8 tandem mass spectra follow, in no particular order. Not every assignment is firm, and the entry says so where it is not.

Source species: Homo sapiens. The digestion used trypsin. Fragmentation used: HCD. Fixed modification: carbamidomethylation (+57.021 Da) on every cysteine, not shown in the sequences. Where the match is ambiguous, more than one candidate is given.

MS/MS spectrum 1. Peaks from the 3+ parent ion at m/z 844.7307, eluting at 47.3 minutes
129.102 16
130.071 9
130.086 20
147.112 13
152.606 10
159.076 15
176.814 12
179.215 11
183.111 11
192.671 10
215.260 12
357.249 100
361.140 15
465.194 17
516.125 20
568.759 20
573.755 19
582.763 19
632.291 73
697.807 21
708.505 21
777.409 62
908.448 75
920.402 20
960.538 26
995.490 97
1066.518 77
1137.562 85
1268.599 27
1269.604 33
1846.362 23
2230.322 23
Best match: SASDSSGKQSTQVMAASMSAFDPLK via the M+1 peak
Confidence: high, 90%
Formula: C104H171N29O40S2
Calculated monoisotopic mass: 2530.1680 Da
From protein: Protein TFG (TFG, Q92734)
Protein positions: 148-172
Residues the ladder does not order: S1-A2, S3-D4, S5-Q12, S19-D22, P23-L24
Peak labels:
147.112: y1
357.249: y3
777.409: y7
908.448: y8
995.490: y9
1066.518: y10
1137.562: y11
1268.599: y12
159.076: b2
361.140: b4
582.763: b12 2+
632.291: b13 2+
697.807: b14 2+
129.102: y1-H2O
130.086: y1-NH3
573.755: b12-H2O 2+
1269.604: y12 13C

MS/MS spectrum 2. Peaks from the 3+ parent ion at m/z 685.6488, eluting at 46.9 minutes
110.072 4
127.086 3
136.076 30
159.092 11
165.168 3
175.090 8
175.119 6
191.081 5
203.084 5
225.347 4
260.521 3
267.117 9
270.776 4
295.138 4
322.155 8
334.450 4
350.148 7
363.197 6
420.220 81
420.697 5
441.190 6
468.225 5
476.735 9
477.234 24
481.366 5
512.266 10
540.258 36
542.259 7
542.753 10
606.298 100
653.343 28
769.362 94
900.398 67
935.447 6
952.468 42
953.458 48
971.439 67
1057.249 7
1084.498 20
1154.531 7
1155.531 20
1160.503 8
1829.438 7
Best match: AMTHVIN(+0.98)QGMAMYWGTSR
Confidence: low, 50%
Lower-ranked matches: AMTHVINQ(+0.98)GMAMYWGTSR (low, 40%)
Peak labels for the first candidate:
175.119: y1
363.197: y3
420.220: y4
606.298: y5
769.362: y6
900.398: y7
971.439: y8
203.084: b2
441.190: b4
540.258: b5
653.343: b6
953.458: b9
477.234: b9 2+
1084.498: b10
542.753: b10 2+
1155.531: b11
295.138: y5-NH3 2+
935.447: b9-H2O
468.225: b9-H2O 2+
175.090: a2
512.266: a5
322.155: int YW-CO
350.148: int YW
110.072: H immonium
136.076: Y immonium
159.092: W immonium

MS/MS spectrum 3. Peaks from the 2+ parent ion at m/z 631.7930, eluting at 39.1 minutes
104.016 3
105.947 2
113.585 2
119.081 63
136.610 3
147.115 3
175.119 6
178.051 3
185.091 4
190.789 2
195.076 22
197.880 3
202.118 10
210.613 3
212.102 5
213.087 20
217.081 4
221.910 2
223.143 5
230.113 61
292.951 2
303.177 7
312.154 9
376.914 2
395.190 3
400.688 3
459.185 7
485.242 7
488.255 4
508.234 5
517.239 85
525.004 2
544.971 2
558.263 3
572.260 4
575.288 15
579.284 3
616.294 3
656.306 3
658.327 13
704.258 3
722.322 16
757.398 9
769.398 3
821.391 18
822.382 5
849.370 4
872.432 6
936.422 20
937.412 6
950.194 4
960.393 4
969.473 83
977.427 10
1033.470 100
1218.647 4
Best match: TQPDVM(+15.99)SQNAR
Confidence: very high, 99%
Formula: C49H83N17O20S
Calculated monoisotopic mass: 1261.5721 Da
From protein: Serine/threonine-protein kinase SMG1 (SMG1, Q96Q15)
Protein positions: 3550-3560
Residues the ladder does not order: T1-Q2, Q8-A10
Peak labels:
175.119: y1
488.255: y4
575.288: y5
722.322: y6
821.391: y7
936.422: y8
1033.470: y9
517.239: y9 2+
230.113: b2
558.263: y5-NH3
658.327: y6-CH4SO
757.398: y7-CH4SO
969.473: y9-CH4SO
485.242: y9-CH4SO 2+
508.234: y9-H2O 2+
572.260: y10-H2O 2+
212.102: b2-H2O
213.087: b2-NH3
202.118: a2
312.154: int PDV

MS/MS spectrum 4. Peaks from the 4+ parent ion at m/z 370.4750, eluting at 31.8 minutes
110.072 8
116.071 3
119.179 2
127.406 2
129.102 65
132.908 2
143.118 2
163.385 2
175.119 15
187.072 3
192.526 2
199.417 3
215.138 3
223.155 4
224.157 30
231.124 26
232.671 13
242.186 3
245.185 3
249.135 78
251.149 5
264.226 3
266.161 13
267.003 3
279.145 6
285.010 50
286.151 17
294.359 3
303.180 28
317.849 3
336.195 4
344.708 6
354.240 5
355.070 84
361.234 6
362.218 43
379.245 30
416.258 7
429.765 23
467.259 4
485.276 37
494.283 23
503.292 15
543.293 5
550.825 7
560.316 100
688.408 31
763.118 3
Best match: KHIIEGLKGSLQR
Confidence: very high, 99%
Formula: C65H115N21O18
Calculated monoisotopic mass: 1477.8729 Da
From protein: Voltage-gated potassium channel subunit beta-1 (KCNAB1, Q14722)
Protein positions: 186-198
Residues the ladder does not order: K1-H2, G6-L7
Peak labels:
175.119: y1
303.180: y2
416.258: y3
503.292: y4
560.316: y5
688.408: y6
344.708: y6 2+
429.765: y8 2+
494.283: y9 2+
550.825: y10 2+
266.161: b2
379.245: b3
286.151: y2-NH3
485.276: y4-H2O
543.293: y5-NH3
336.195: y6-NH3 2+
249.135: b2-NH3
361.234: b3-H2O
362.218: b3-NH3
187.072: int EG
223.155: int HI-CO
242.186: int LK
251.149: int HI
110.072: H immonium

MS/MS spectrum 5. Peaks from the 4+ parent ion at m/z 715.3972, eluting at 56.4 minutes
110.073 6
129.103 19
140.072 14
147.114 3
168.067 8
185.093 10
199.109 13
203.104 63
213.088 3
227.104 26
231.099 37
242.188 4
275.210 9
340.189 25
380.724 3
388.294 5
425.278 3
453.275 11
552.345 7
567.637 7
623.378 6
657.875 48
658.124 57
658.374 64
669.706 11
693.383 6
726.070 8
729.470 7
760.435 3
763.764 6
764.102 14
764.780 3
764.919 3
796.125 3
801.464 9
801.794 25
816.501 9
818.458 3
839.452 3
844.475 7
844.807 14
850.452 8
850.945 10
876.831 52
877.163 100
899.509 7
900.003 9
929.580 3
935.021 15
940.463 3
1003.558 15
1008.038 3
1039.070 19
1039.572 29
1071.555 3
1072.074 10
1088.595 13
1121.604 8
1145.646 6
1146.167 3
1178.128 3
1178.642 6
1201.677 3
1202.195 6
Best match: TEPELLVAHAYTRYLGDLSGGQVLKK
Confidence: very high, 99%
Formula: C129H208N34O39
Calculated monoisotopic mass: 2857.5338 Da
From protein: Heme oxygenase 1 (HMOX1, P09601)
Protein positions: 124-149
Residues the ladder does not order: T1-E2, Y11-D17, G20-V23
Peak labels:
147.114: y1
275.210: y2
388.294: y3
729.470: y7
816.501: y8
929.580: y9
899.509: y16 2+
935.021: y17 2+
1003.558: y18 2+
1039.070: y19 2+
1088.595: y20 2+
726.070: y20 3+
763.764: y21 3+
1201.677: y22 2+
801.464: y22 3+
844.475: y23 3+
876.831: y24 3+
657.875: y24 4+
231.099: b2
129.103: y1-H2O
213.088: b2-H2O
203.104: a2
340.189: int PEL
453.275: int PELL
552.345: int PELLV
623.378: int PELLVA
110.073: H immonium
658.124: y24 4+ 13C
658.374: y24 4+ 13C2
764.102: y21 3+ 13C
801.794: y22 3+ 13C
844.807: y23 3+ 13C
877.163: y24 3+ 13C
900.003: y16 2+ 13C
1039.572: y19 2+ 13C

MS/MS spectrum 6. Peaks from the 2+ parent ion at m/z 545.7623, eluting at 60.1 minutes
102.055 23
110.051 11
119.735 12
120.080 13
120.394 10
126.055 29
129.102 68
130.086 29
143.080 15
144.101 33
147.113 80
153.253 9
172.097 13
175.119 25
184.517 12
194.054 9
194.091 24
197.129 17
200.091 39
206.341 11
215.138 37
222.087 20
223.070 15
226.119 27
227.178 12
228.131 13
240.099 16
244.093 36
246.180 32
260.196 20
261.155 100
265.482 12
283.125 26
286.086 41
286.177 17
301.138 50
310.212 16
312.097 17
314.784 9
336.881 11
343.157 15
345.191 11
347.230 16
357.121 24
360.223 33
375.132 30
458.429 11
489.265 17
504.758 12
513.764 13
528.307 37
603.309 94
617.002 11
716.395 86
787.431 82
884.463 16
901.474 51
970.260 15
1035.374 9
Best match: (+42.01)-M(+15.99)NALNEVNK
Confidence: very high, 99%
Formula: C44H75N13O17S
Calculated monoisotopic mass: 1089.5125 Da
From protein: Ubiquitin carboxyl-terminal hydrolase 9X (USP9X, Q93008)
Protein positions: 352-360
Residues the ladder does not order: none
Peak labels:
147.113: y1
261.155: y2
360.223: y3
489.265: y4
603.309: y5
716.395: y6
787.431: y7
901.474: y8
375.132: b3
129.102: y1-H2O
130.086: y1-NH3
240.099: b2-CH4SO
286.086: b2-H2O
357.121: b3-H2O
513.764: p-CH4SO 2+
244.093: int NE
102.055: E immonium

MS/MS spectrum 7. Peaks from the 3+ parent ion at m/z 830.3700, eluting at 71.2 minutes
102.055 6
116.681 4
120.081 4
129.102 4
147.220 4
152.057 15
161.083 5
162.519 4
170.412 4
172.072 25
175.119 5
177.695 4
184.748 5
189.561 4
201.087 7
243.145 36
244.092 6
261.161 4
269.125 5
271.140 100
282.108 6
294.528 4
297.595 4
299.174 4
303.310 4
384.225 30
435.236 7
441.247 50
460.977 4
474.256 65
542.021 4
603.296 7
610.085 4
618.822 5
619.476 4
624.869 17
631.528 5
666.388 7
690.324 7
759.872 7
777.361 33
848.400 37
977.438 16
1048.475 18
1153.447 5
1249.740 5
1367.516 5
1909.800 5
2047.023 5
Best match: (+43.01)-GAVLGLQDGGDNDDAAEASSEPTEK
Confidence: high, 90%
Formula: C99H157N29O46
Calculated monoisotopic mass: 2488.0837 Da
From protein: Protein phosphatase Slingshot homolog 3 (SSH3, Q8TE77)
Protein positions: 43-67
Residues the ladder does not order: G1-A2, L6-A15, P22-K25
Peak labels:
474.256: y4
603.296: y5
690.324: y6
777.361: y7
848.400: y8
977.438: y9
1048.475: y10
172.072: b2
271.140: b3
384.225: b4
441.247: b5
129.102: y1-H2O
243.145: a3
201.087: int AE
244.092: int QD
299.174: int GLQ
102.055: E immonium

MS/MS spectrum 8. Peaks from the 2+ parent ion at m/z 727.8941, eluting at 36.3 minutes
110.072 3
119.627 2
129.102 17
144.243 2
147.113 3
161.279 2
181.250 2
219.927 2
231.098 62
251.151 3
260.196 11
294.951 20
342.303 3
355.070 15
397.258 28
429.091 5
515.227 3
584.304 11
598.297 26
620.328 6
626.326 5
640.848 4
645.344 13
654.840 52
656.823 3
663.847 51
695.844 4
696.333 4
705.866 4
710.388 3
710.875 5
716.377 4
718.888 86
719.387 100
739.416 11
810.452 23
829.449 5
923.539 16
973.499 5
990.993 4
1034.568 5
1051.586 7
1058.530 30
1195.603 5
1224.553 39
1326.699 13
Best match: KSGMQIALNDHLK
Confidence: very high, 99%
Formula: C62H107N19O19S
Calculated monoisotopic mass: 1453.7711 Da
From protein: Endothelin receptor type B (EDNRB, P24530)
Protein positions: 304-316
Residues the ladder does not order: G3-M4, N9-D10
Peak labels:
147.113: y1
260.196: y2
397.258: y3
626.326: y5
739.416: y6
810.452: y7
923.539: y8
1051.586: y9
620.328: y11 2+
1326.699: y12
663.847: y12 2+
645.344: b6
716.377: b7
829.449: b8
1058.530: b10
1195.603: b11
598.297: b11 2+
654.840: b12 2+
129.102: y1-H2O
1034.568: y9-NH3
515.227: b5-NH3
718.888: p-H2O 2+
719.387: p-NH3 2+
251.151: int HL
110.072: H immonium